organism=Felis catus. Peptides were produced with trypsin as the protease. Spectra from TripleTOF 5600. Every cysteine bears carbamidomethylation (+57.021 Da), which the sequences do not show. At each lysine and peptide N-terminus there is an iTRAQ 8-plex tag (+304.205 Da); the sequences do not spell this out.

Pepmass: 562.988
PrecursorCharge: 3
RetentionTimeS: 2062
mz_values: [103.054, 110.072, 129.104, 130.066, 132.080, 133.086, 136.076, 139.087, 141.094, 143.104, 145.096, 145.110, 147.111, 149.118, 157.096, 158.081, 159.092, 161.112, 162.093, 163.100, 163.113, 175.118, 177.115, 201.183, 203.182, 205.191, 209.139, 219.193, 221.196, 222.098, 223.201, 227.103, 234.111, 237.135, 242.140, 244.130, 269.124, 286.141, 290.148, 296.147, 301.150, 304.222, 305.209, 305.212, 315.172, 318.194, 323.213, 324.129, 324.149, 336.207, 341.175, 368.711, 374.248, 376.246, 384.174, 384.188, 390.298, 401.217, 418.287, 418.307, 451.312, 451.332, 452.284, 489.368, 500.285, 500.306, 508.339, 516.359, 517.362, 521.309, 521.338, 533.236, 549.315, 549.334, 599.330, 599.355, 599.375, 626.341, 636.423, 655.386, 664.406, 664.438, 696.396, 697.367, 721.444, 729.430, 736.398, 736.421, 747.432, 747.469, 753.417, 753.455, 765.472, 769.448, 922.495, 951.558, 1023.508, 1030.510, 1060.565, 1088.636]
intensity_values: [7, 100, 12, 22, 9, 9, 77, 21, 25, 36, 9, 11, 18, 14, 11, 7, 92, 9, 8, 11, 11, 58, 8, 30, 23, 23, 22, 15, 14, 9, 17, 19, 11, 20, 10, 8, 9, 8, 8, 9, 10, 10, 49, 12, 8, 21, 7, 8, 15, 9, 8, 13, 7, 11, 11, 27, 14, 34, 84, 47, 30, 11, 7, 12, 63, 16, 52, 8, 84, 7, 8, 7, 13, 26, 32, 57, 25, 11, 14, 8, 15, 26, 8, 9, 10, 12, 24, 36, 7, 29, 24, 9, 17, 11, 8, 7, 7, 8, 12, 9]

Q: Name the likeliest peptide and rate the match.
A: LVFTWHVVPER (99%)

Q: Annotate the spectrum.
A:
- y1, 175.12
- y3, 401.22
- y4, 500.29
- y5, 599.36
- y6, 736.42
- y6²⁺, 368.71
- y7, 922.50
- b1, 418.31
- b2, 517.36
- b3, 664.44
- b4, 765.47
- b5, 951.56
- b6, 1088.64
- y3-NH3, 384.19
- y10-H2O²⁺, 626.34
- b4-H2O, 747.47
- a1, 390.30
- a2, 489.37
- internal HVV, 336.21
- Imm-H, 110.07
- Imm-W, 159.09
- intact tag, 305.21

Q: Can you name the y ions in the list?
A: y1, y3, y4, y5, y6 and y7.

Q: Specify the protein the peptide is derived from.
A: Polypeptide N-acetylgalactosaminyltransferase (GALNT12, A0ABI7WUB7), residues 281 to 291.